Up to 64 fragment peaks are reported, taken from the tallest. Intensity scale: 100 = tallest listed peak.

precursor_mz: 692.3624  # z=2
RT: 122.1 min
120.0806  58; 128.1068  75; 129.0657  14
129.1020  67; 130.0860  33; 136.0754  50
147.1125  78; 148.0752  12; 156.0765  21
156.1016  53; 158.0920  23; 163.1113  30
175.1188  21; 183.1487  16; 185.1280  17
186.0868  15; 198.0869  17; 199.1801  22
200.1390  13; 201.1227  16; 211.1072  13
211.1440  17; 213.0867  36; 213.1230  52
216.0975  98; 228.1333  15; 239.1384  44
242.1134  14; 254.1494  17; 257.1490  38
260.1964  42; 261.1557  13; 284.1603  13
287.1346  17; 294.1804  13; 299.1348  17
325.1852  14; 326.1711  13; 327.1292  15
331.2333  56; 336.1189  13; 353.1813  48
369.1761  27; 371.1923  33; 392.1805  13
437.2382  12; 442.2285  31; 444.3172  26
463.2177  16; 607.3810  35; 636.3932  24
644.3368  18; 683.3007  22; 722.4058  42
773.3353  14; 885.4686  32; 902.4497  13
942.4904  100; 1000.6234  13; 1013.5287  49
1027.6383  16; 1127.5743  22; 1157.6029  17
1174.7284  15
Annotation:
y1: 147.11
y2: 260.20
y3: 331.23
y4: 444.32
y5: 607.38
y6: 722.41
y7: 885.47
y8: 942.49
y9: 1013.53
y10: 1127.57
b1: 156.10
b2: 257.15
b3: 371.19
b4: 442.23
y1-H2O: 129.10
y1-NH3: 130.09
b2-H2O: 239.14
b3-H2O: 353.18
a1: 128.11
internal-AG: 129.07
internal-NA-CO: 158.09
internal-LA: 185.13
internal-NA: 186.09
internal-TN-H2O: 198.09
internal-TN: 216.10
internal-TNA: 287.13
internal-GYD: 336.12
internal-DYL: 392.18
internal-DYLA: 463.22
Y immonium: 136.08
Ranked matches:
1. [Acetyl]-LTNAGYDYLALK (prob. 0.90)
PTMs: acetylation on the N-terminus; Monoisotopic mass: 1382.7082 Da; Share of listed intensity explained: 64%; Backbone bonds with an ion: 11 of 11; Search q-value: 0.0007; Protein match: Serine/threonine-protein kinase RIO2 (RIOK2, Q9BVS4); Organism: Homo sapiens; Precursor neutral mass: 1382.710 Da

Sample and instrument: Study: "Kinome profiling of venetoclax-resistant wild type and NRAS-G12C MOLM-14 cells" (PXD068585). The analysed material came from Homo sapiens. Experimental condition: strain: MOLM-14; material: cells; genotype: NRAS G12C; extract: multiplexed kinase inhibitor bead enrichment. The proteins were cleaved with trypsin. Setup: Q Exactive HF, HCD.